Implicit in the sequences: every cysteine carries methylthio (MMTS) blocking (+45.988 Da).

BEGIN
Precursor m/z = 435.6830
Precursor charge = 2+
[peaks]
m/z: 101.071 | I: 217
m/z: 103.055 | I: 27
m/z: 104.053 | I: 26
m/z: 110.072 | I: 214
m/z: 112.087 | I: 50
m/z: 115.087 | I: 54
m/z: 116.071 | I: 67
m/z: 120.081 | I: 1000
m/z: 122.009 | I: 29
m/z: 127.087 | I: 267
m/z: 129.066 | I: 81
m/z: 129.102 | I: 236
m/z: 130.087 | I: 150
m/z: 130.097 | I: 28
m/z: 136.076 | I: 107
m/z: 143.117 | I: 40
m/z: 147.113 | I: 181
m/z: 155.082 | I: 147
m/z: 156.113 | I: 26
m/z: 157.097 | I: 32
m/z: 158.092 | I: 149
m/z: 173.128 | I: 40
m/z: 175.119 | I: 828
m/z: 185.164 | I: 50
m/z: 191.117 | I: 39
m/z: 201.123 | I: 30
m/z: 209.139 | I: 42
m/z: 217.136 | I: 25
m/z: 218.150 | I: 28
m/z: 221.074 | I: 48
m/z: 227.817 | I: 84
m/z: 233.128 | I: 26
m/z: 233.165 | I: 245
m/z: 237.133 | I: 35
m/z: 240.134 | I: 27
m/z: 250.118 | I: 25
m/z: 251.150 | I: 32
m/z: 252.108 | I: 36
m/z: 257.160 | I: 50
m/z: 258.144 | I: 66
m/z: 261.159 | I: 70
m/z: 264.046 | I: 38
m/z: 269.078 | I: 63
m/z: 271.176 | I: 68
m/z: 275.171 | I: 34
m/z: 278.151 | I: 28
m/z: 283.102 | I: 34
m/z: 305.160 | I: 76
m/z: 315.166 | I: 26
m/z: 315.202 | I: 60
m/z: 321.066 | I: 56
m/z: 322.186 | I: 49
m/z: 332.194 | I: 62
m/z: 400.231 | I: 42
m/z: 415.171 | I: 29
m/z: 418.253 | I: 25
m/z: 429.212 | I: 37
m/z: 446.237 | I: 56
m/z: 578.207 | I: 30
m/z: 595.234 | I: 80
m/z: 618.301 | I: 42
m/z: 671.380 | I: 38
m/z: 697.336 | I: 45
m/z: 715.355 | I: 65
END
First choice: GAFCNGQK
ID confidence: 99%
Mods: only the fixed ones
Molecular formula: C35H55N11O11S2
Theoretical neutral mass: 869.3524 Da
Error: -1.1 ppm
Share of listed intensity explained: 38%
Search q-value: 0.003
Protein: Inositol monophosphatase 1 (IMPA1, P29218)
Neutral mass: 869.351 Da
Fragment ions:
- Imm-F, 120.08
- y1-18, 129.10
- a2, 101.07
- y1, 147.11
- y1-17, 130.09
- b2, 129.07
- y5, 595.23
- y2-17, 258.14
- y3, 332.19
- y4, 446.24
- y2-18, 257.16
- y4-17, 429.21
- y2, 275.17
- y5-17, 578.21
- y3-17, 315.17

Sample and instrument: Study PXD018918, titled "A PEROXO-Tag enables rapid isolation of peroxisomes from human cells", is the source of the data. Source species: Homo sapiens. The protease used was trypsin. Mass spectrometer used: Q Exactive HF-X.